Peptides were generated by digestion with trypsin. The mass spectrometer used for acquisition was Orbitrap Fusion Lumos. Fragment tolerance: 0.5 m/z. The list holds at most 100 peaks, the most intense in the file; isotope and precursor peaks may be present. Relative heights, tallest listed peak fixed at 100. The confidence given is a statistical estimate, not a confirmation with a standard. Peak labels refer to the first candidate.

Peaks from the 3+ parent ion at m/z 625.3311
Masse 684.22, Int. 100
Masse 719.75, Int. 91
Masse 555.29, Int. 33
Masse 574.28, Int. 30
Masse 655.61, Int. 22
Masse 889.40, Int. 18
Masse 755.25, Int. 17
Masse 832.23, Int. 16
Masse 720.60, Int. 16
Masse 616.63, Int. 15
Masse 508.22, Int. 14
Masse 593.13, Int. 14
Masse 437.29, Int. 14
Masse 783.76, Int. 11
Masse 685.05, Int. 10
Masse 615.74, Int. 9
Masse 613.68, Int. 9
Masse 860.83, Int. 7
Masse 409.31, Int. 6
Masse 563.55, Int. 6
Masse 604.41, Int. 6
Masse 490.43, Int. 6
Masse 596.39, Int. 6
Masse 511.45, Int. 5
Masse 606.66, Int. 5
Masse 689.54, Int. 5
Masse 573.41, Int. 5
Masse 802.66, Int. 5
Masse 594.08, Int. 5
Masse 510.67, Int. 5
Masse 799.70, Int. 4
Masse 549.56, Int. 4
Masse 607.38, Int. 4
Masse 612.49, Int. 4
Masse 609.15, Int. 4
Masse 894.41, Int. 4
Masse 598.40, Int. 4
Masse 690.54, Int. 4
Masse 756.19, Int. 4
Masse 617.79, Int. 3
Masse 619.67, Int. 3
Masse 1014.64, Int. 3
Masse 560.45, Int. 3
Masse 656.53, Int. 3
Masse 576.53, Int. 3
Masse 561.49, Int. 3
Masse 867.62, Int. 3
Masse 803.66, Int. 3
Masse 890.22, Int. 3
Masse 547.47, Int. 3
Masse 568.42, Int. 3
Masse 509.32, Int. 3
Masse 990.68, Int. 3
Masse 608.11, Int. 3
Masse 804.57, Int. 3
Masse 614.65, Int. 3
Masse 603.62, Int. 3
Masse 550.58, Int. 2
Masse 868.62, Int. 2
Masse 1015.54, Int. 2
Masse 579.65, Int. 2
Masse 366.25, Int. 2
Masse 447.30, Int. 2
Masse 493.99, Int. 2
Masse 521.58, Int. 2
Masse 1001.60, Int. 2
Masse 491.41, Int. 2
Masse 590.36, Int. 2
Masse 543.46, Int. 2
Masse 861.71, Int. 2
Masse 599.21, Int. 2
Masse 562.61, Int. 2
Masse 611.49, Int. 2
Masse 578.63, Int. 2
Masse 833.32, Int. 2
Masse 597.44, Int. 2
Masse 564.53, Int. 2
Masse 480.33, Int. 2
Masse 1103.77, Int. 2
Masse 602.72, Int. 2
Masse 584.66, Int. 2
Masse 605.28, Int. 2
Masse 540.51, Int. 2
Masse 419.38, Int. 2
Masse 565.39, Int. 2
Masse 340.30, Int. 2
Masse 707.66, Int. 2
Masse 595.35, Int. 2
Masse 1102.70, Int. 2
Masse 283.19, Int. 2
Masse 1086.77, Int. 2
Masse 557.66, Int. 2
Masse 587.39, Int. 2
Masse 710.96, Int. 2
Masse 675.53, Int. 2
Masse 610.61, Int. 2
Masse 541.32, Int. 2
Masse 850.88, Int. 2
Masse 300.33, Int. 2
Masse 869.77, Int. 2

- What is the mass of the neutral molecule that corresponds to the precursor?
  The neutral mass is 1872.971 Da, from (m/z − 1.00728) × 3.

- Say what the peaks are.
  y5 = 563.55; y14++ = 655.61; y15++ +G = 684.22; y17++ +AA = 755.25; y18++ +G = 783.76; y19++ +P = 832.23; y19+++ = 555.29; y20+++ +G = 574.28; y21++ +G = 889.40; y21+++ = 593.13; b5 = 366.25; b6 +A = 437.29; b7 +A = 508.22; b7-H2O = 490.43; b8-H2O = 547.47; y6 or y16++ = 719.75; b7-H2O isotope = 491.41; b7 isotope = 509.32; y5 isotope = 564.53

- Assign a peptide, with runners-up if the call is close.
  PGGPGAAGGPGGPGAPRPPPPR, probability 99%

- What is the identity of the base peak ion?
  The identity of the m/z 684.22 peak is y15++: the last 15 residues (GGPGGPGAPRPPPPR), charge 2+.

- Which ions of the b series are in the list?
  b5, b6 and b7.